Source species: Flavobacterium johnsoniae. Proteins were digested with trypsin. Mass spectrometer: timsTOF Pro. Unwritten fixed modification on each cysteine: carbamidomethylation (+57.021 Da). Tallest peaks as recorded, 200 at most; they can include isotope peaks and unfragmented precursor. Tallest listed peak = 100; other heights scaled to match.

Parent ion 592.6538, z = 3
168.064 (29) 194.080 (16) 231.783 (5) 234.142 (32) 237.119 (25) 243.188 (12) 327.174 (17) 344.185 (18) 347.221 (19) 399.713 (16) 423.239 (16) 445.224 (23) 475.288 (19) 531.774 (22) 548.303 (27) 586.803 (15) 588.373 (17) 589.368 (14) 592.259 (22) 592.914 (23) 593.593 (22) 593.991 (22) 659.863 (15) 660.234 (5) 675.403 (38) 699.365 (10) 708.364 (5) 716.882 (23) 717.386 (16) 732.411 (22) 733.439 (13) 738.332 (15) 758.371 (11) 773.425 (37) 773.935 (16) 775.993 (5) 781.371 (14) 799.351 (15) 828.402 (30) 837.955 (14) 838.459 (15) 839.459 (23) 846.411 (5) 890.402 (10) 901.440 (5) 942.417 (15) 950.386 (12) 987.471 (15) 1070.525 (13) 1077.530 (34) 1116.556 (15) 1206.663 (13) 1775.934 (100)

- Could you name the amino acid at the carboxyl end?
  K, lysine.

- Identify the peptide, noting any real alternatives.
    TELNLKTEDGSLQLSK (confidence 0.99)

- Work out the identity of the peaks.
  y2 234.142, b3 344.185, y4 475.288, y5 588.373, y12++ 659.863, y6 675.403, y13-NH3++ 708.364, y13++ 716.882, y13++ isotope 717.386, y7 732.411, y14++ 773.425, y15++ 837.955, y15++ isotope 838.459, y10 1077.530, parent 1775.934

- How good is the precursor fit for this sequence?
  With a calculated m/z of 592.6510, the error comes to +4.7 ppm.

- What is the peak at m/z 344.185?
  m/z 344.185 is assigned as b3, that is, the first 3 residues (TEL), charge 1+.

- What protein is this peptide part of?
  Putative auto-transporter adhesin, head GIN domain (SAMN05444388_103180, A0A1M5KRB3), residues 171 to 186.

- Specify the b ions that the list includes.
  b3.